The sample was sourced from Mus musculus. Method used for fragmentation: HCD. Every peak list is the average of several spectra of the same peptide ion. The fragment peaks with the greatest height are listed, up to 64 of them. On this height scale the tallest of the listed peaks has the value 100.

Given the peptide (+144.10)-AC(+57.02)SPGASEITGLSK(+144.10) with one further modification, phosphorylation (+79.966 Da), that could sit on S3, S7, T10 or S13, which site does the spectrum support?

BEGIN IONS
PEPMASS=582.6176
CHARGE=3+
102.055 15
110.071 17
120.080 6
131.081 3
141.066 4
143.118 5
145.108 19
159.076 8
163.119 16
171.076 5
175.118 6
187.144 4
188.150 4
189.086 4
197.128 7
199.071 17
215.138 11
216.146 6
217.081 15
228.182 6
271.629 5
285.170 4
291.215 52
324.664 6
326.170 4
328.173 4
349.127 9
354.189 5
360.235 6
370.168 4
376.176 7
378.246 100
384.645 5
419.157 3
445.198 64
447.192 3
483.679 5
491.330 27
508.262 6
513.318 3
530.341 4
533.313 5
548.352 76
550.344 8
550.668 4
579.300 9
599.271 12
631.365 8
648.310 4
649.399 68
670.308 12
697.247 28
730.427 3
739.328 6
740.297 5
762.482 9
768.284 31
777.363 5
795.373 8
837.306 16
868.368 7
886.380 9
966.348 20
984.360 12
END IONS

Result: site S3, (+144.10)-AC(+57.02)S(+79.97)PGASEITGLSK(+144.10). The modification must be on S3, not on S7, to fit b5 at 697.247 and b6 at 768.284. y5 at 649.399, b5 at 697.247 and b6 at 768.284 can be explained by S3 but not by T10. Ion evidence (y2 at 378.246, y4 at 548.352 and y5 at 649.399) fits S3, not S13.

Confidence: secure
Identified fragments: 291.215 -> y1, 378.246 -> y2, 491.330 -> y3, 548.352 -> y4, 649.399 -> y5, 762.482 -> y6, 216.146 -> b1, 376.176 -> b2, 697.247 -> b5, 768.284 -> b6, 984.360 -> b8, 360.235 -> y2-H2O, 530.341 -> y4-H2O, 445.198 -> b3-H3PO4, 599.271 -> b5-H3PO4, 670.308 -> b6-H3PO4, 837.306 -> b7-H2O, 886.380 -> b8-H3PO4, 966.348 -> b8-H2O, 188.150 -> a1, 740.297 -> a6, 131.081 -> internal AS-CO, 141.066 -> internal AS-H2O, 159.076 -> internal AS, 187.144 -> internal IT-CO, 189.086 -> internal SE-CO, 197.128 -> internal IT-H2O, 199.071 -> internal SE-H2O, 215.138 -> internal IT, 217.081 -> internal SE, 102.055 -> immonium E, 145.108 -> cleaved tag